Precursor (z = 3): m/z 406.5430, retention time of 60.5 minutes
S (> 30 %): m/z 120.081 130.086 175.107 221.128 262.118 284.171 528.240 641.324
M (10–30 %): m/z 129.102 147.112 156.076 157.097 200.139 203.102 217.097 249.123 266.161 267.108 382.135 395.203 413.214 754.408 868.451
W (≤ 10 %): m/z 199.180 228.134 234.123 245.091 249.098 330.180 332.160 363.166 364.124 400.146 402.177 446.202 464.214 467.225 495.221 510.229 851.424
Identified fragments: y1 147.112; y2 284.171; y3 413.214; y4 528.240; y5 641.324; y6 754.408; y7 868.451; b2 203.102; b4 464.214; y1-H2O 129.102; y1-NH3 130.086; y2-H2O 266.161; y3-H2O 395.203; y4-H2O 510.229; y7-NH3 851.424; b3-H2O 332.160; b4-H2O 446.202; a2 175.107; internal NL-CO 200.139; internal TF-CO 221.128; internal NL 228.134; internal FN-CO 234.123; internal EH-H2O 249.098; internal TF 249.123; internal FN 262.118; internal EH 267.108; internal TFN 363.166; internal DEH-H2O 364.124; internal DEH 382.135; internal LDEH 495.221; immonium F 120.081
Shortlist:
1. TTFNLLDEHK (prob. 99%)
Monoisotopic mass: 1216.6088 Da; Mass error: -1.3 ppm; Share of listed intensity explained: 89%; Bond coverage: 8 of 9; Order not fixed by the main ion series: none

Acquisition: Origin (species): Marchantia polymorpha. The digesting enzyme was trypsin. Spectra were recorded on Orbitrap Exploris 480 using HCD fragmentation.